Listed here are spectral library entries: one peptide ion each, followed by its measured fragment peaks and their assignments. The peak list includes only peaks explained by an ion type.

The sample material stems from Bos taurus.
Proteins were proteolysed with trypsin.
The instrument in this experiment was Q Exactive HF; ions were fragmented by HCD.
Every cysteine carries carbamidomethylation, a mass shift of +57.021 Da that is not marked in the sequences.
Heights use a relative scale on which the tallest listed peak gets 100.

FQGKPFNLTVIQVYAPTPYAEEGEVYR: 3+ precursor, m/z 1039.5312
120.081 <10> [immonium F] 136.076 <14> [immonium Y] 173.128 <8> [int TV-28] 175.119 <19> [y1]
200.141 <6> [int NL-28] 201.124 <6> [int TV] 228.135 <16> [int NL] 242.150 <13> [int IQ]
276.133 <11> [b2] 341.218 <12> [int VIQ] 508.273 <11> [b9-18^2+] 517.278 <7> [b9^2+]
557.804 <10> [b10-18^2+] 606.779 <15> [y10^2+] 623.324 <10> [y5] 687.379 <7> [b12^2+]
752.358 <7> [y6] 881.407 <8> [y7] 952.434 <11> [y8] 1033.529 <10> [b9]
1109.576 <6> [b20-18^2+] 1132.599 <15> [b10] 1212.549 <34> [y10] 1245.684 <10> [b11]
1313.617 <7> [y11] 1392.646 <7> [y12-18] 1410.653 <100> [y12] 1463.686 <6> [y13-18]
1481.694 <22> [y13] 1644.740 <24> [y14]
P(correct): 99%